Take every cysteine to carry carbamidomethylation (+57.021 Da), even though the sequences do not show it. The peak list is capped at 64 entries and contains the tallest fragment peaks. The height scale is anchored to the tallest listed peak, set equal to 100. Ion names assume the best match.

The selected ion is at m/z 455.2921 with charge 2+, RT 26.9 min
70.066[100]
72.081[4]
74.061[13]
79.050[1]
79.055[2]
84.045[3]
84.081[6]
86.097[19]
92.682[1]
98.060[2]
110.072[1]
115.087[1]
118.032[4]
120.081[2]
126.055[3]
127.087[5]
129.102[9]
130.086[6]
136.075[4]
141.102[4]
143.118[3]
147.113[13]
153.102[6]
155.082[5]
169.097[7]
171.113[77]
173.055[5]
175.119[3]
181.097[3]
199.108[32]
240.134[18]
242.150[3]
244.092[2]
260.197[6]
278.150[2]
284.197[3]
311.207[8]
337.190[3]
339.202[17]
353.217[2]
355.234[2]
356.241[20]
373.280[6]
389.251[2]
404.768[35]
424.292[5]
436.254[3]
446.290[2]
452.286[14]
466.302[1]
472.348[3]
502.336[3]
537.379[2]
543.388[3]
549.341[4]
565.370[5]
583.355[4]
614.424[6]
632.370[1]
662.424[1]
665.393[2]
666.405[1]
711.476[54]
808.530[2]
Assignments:
y1+ 147.113
y2+ 260.197
y3+ 373.280
y4+ 472.348
y5+ 543.388
y6+ 614.424
y7+ 711.476
y7++ 356.241
y8+ 808.530
y8++ 404.768
b2+ 199.108
y1-H2O+ 129.102
y1-NH3+ 130.086
b2-H2O+ 181.097
b3-H2O+ 278.150
b7-H2O+ 632.370
a1+ 74.061
a2+ 171.113
p-H2O++ 446.290
internal-PA-CO 141.102
internal-PA 169.097
internal-PAA 240.134
internal-AAV 242.150
internal-AVL 284.197
internal-PPAA 337.190
internal-PAAV 339.202
internal-AAVL 355.234
internal-PPAAV 436.254
internal-PAAVL 452.286
internal-PPAAVL 549.341
internal-PAAVLL 565.370
imm P 70.066
imm V 72.081
imm K-NH3 84.081
imm L/I 86.097
Rank 1: TPPAAVLLK - 99%
Error: +0.2 ppm; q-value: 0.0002; Neutral mass: 908.570 Da; Stretches of unproven order: none

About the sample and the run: The proteins underwent trypsin digestion. Fragmented using HCD.